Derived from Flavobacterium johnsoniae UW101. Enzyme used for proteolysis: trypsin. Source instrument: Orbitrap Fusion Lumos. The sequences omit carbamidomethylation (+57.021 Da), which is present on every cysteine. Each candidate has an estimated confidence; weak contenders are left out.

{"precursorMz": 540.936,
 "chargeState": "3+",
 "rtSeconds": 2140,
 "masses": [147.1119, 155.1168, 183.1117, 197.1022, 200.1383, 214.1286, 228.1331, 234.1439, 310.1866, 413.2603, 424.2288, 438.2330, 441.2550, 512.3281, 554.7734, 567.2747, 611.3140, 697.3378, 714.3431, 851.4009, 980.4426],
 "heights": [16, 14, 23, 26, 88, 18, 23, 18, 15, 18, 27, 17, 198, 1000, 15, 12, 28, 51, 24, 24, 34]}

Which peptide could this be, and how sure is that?
NLGDLKEHFEGFSK
Confidence: 0.99
Other possibilities: none found

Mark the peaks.
147.1119 [y1], 200.1383 [a2], 228.1331 [b2], 234.1439 [y2], 438.2330 [y4], 554.7734 [y9²⁺], 567.2747 [y5], 611.3140 [y10²⁺], 697.3378 [y12²⁺], 714.3431 [y6], 851.4009 [y7], 980.4426 [y8]